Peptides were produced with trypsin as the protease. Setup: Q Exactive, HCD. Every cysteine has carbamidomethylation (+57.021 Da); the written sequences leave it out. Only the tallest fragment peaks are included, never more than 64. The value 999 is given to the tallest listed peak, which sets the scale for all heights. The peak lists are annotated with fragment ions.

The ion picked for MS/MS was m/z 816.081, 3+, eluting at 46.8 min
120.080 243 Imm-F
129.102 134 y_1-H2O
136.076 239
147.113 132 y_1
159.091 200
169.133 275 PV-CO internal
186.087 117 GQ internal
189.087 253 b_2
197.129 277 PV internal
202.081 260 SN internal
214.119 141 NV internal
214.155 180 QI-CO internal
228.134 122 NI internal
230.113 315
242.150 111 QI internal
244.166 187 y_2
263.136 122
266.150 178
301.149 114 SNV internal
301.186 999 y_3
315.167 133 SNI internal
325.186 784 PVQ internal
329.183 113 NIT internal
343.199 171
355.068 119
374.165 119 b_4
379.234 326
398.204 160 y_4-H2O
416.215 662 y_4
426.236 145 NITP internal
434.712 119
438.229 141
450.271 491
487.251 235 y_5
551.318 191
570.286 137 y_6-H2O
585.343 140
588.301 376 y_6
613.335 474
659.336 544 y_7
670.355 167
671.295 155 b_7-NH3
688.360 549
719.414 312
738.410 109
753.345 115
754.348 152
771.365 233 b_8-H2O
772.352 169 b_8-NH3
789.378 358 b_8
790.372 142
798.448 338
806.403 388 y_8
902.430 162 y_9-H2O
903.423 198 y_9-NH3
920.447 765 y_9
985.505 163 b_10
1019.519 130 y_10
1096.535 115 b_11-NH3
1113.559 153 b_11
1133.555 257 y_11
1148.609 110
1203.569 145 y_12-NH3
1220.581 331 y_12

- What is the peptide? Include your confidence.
  STGQSNITPVQISNVNFATAN(deam)GPK
Estimated confidence: 99%